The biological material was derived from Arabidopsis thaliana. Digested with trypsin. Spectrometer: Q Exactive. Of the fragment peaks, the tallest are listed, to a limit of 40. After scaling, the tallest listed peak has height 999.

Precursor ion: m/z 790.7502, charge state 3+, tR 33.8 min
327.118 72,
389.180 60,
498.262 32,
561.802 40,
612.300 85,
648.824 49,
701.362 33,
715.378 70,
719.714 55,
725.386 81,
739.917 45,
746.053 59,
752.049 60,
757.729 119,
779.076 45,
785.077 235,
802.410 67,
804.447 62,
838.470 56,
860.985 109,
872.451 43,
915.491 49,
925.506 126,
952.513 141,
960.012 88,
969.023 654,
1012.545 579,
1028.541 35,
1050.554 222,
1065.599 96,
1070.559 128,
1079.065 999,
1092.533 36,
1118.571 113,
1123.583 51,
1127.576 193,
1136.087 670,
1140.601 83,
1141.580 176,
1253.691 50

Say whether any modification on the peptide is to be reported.
No modifications to list.

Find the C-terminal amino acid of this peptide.
Residue: lysine (K).

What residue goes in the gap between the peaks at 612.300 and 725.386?
A difference of 113.086 is observed; it matches leucine or isoleucine (L/I), residue mass 113.084.

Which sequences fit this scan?
VNGYSEIEREKLNLINSTYK
Probability: 0.99

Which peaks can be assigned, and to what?
498.262 is y4, 612.300 is y5, 725.386 is y6, 838.470 is y7, 952.513 is y8, 1065.599 is y9, 739.917 is y12++, 804.447 is y13++, 860.985 is y14++, 925.506 is y15++, 969.023 is y16++, 1050.554 is y17++, 1079.065 is y18++, 719.714 is y18+++, 1136.087 is y19++, 757.729 is y19+++, 960.012 is y16-H2O++, 1070.559 is y18-NH3++, 1127.576 is y19-NH3++, 701.362 is b12-NH3++, 785.077 is parent-NH3+++